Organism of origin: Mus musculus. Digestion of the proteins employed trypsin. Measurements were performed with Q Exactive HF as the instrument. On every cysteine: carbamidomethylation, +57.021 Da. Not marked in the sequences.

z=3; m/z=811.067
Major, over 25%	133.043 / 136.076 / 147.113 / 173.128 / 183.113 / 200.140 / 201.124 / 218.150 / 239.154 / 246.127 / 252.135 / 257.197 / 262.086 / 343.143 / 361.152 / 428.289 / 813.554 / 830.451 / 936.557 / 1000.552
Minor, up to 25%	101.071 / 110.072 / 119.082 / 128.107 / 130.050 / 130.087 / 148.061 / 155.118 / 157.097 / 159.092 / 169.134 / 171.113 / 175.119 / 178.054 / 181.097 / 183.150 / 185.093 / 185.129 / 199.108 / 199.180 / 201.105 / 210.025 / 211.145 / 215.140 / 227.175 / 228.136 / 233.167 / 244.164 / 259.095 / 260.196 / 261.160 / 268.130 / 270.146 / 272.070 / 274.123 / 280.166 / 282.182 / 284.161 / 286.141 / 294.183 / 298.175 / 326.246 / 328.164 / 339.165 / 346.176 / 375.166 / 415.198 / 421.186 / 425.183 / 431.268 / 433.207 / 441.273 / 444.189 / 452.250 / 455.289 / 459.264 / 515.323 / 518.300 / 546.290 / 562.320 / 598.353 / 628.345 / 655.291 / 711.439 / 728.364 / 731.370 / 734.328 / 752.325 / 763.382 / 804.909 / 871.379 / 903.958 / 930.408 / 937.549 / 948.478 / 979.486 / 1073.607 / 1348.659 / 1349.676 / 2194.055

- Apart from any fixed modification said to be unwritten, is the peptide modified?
  Yes. Modification(s): oxidation on M16.

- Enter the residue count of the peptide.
  It has 21 residues.

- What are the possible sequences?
  VTCISPTFICDHPQIM[+15.9949]SPLAK (firm, 99%)

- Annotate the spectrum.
  y(1) = 147.113, y(2) = 218.150, y(4) = 428.289, y(5) = 515.323, y(8)²⁺ = 452.250, y(9) = 1000.552, y(13)²⁺ = 763.382, y(17)²⁺ = 979.486, b(2) = 201.124, b(3) = 361.152, y(1)-NH3 = 130.087, y(2)-H2O = 200.140, y(6)-CH4SO = 598.353, y(7)-CH4SO = 711.439, y(9)-CH4SO = 936.557, y(10)-CH4SO = 1073.607, b(2)-H2O = 183.113, b(3)-H2O = 343.143, a(2) = 173.128, internal-SPT-H2O = 268.130, internal-ISP-H2O = 280.166, internal-PLA = 282.182, internal-SPT = 286.141, internal-ISP = 298.175, internal-PTF-H2O = 328.164, internal-PTF = 346.176, internal-SPTF = 433.207, internal-PTFI = 459.264, immonium Q = 101.071, immonium H = 110.072, immonium C(cam) = 133.043

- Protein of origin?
  Lysine--tRNA ligase (Kars1, Q99MN1), residues 452 to 472.

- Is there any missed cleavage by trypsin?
  Missed cleavages: none.